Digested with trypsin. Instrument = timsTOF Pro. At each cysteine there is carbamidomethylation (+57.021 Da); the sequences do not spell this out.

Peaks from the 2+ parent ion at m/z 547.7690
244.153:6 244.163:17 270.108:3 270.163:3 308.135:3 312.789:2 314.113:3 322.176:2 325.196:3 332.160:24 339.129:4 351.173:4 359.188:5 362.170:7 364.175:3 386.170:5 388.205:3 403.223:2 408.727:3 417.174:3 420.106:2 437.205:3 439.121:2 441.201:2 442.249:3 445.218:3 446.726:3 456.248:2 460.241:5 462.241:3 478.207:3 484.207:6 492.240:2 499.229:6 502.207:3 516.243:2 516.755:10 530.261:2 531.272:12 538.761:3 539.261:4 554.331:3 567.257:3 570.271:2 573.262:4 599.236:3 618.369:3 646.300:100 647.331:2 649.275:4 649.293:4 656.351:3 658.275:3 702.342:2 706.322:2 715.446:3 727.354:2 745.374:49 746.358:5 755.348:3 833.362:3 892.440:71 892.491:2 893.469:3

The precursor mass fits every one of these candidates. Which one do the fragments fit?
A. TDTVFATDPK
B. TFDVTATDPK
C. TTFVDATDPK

C, which is TTFVDATDPK.

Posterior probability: 0.99
Peaks accounted for:
- 646.30: y6
- 892.44: y8
- 745.37: y7
- 332.16: b3-H2O
- 244.16: y2
- 531.27: y5
- 362.17: FVD internal
- 460.24: y4
- 359.19: y3
- 539.26: precursor-NH3^2+
- 446.73: y8^2+
- 538.76: precursor-H2O^2+
- 833.36: b8-H2O
- 322.18: a3
- 727.35: y7-H2O